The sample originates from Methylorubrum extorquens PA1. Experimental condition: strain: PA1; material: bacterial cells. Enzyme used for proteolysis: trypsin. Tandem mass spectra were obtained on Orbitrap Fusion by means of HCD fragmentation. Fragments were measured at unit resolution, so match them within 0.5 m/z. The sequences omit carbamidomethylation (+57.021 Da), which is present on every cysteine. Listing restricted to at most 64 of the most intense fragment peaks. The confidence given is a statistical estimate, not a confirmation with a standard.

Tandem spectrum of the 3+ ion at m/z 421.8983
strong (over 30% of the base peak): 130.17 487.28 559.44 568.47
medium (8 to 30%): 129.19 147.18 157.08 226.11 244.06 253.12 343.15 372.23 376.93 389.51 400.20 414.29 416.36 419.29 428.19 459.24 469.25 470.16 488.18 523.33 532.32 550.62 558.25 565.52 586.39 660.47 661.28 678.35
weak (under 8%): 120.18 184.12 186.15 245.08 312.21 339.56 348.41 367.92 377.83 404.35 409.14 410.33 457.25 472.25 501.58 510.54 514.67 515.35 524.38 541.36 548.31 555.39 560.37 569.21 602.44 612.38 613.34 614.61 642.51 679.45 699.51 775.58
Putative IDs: {"RADGSVIRFDK": "near certain, 99%"}
Mods: none
Monoisotopic mass: 1262.6731 Da
Explained intensity: 51%
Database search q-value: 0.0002
Source protein: Large ribosomal subunit protein uL14 (rplN, A9W4T0)
Protein positions: 71-81
Order taken from the database: R1-D3, F9-D10
Peak labels:
y(1): 147.18
y(5): 678.35
y(6)^2: 389.51
b(3): 343.15
b(4): 400.20
b(5): 487.28
b(6): 586.39
b(7): 699.51
b(8)^2: 428.19
b(10)^2: 559.44
y(1)-NH3: 130.17
y(4)-NH3: 548.31
y(5)-H2O: 660.47
b(5)-H2O: 469.25
b(8)-H2O^2: 419.29
a(4): 372.23
a(1) or y(1)-H2O: 129.19
imm(F): 120.18
b(5) isotope: 488.18
y(5) isotope: 679.45